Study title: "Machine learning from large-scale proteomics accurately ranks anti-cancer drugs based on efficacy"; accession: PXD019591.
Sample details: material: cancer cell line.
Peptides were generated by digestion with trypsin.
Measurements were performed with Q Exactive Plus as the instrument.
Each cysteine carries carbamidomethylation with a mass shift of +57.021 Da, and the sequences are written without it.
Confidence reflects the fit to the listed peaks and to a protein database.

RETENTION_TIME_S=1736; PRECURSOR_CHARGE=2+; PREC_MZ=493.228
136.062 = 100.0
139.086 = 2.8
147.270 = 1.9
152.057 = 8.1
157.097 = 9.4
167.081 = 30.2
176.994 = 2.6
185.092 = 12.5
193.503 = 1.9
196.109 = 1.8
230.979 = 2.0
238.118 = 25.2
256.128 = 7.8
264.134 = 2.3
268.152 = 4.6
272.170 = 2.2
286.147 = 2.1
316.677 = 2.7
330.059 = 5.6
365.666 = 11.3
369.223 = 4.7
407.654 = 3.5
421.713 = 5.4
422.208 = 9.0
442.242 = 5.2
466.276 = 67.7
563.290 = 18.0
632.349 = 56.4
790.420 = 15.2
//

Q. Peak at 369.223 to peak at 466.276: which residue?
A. The spacing of 97.053 matches proline (P), whose residue mass is 97.053.

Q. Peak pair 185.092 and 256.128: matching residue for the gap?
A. The residue mass of alanine (A) is 71.037, which matches the gap of 71.036.

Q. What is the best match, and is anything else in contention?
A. PSAPS(+79.97)PPPR
Est. probability: 90%
Not ruled out: nothing close

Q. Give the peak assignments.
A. 157.097 [a2]; 167.081 [b2-H2O]; 185.092 [b2]; 238.118 [b3-H2O]; 256.128 [b3]; 268.152 [y5-H3PO4²⁺]; 272.170 [y2]; 316.677 [y6-H3PO4²⁺]; 365.666 [y6²⁺]; 369.223 [y3]; 466.276 [y4]; 632.349 [y6-H3PO4]; 790.420 [y8-H3PO4]

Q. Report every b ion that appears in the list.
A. b2 and b3.

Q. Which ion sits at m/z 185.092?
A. m/z 185.092 is identified as b2, representing the first 2 residues (PS), charge 1+.

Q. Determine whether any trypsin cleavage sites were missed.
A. No site was missed.

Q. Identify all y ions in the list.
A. y2, y3, y4 and y6.